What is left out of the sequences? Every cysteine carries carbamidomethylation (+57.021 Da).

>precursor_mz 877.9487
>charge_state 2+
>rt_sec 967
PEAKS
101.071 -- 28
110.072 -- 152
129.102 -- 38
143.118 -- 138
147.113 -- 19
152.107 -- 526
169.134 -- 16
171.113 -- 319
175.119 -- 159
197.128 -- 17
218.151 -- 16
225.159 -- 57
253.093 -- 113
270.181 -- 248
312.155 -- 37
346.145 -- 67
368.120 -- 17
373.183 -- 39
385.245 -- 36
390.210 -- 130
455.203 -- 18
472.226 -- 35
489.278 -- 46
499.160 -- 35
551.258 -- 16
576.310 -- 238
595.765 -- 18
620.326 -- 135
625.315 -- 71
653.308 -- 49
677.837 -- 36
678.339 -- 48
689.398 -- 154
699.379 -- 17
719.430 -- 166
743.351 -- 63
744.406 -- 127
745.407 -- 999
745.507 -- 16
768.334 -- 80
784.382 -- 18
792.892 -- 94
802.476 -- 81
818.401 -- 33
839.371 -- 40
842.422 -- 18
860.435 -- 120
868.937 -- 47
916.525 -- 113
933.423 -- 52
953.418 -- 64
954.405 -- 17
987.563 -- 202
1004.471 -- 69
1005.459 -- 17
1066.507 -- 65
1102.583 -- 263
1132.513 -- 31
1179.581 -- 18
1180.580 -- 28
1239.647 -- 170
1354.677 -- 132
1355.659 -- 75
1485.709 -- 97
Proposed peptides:
* AVVMDHDANIISVSQR, 0.99
Modifications: none | Formula: C73H123N23O25S | Monoisotopic mass: 1753.8781 Da | Precursor error: +2.7 ppm | Explained intensity: 59% | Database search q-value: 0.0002 | Organism: Escherichia coli | Precursor neutral mass: 1753.883 Da | Residues whose order the peaks leave open: S14-Q15
Fragment annotation: y1 +R (175.119), y3 +SQ (390.210), y4 +V (489.278), y5 +S (576.310), y6 +I (689.398), y7 +I (802.476), y8 +N (916.525), y9 +A (987.563), y10 +D (1102.583), y11 +H (1239.647), y11(2+) (620.326), y12 +D (1354.677), y12(2+) (677.837), y13 +M (1485.709), y13(2+) (743.351), y14(2+) +V (792.892), y15(2+) +V (842.422), b2 +AV (171.113), b3 +V (270.181), b6 +MDH (653.308), b7 +D (768.334), b8 +A (839.371), b9 +N (953.418), b10 +I (1066.507), b11 +I (1179.581), y3-NH3 (373.183), y14-NH3(2+) (784.382), a2 (143.118), a6 (625.315), prec-H2O(2+) (868.937), int. DH (253.093), int. VMD (346.145), int. DHD (368.120), int. MDHD (499.160), imm Q (101.071), imm H (110.072), y12(2+) M+1 (678.339)

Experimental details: The sample was obtained from Escherichia coli. Experimental condition: material: whole-cell protein; genotype: wild type; extract: crotonyl-lysine peptide enrichment. Proteolysis was carried out with trypsin. Spectra were recorded on Q Exactive using HCD fragmentation.